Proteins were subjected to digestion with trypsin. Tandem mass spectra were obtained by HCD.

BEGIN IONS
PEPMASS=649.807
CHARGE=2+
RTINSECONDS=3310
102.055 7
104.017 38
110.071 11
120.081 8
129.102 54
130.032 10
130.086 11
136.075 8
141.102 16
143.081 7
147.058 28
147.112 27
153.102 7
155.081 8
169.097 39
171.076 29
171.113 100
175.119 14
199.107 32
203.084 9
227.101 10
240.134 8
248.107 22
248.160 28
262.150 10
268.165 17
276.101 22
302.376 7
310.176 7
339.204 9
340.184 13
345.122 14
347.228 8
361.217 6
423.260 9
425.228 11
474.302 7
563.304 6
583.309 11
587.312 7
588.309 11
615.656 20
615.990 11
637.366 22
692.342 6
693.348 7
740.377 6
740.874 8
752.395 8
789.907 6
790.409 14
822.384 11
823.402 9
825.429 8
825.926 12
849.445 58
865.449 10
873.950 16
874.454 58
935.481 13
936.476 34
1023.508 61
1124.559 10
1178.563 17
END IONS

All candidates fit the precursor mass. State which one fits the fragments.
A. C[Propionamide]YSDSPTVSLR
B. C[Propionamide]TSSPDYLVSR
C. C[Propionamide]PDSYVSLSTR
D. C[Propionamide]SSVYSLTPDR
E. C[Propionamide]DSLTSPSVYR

B, peptide C[Propionamide]TSSPDYLVSR. Matched fragment ions of the b and y series: 4 for A, 12 for B, 4 for C, 2 for D and 2 for E.

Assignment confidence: 0.90
Peak assignments:
  136.075 immonium Y
  147.058 a1
  175.119 y1
  248.107 a2
  262.150 y2
  276.101 b2
  345.122 b3-H2O
  361.217 y3
  425.228 y7²⁺
  474.302 y4
  588.309 internal PDYLV
  637.366 y5
  752.395 y6
  849.445 y7
  936.476 y8
  1023.508 y9
  1124.559 y10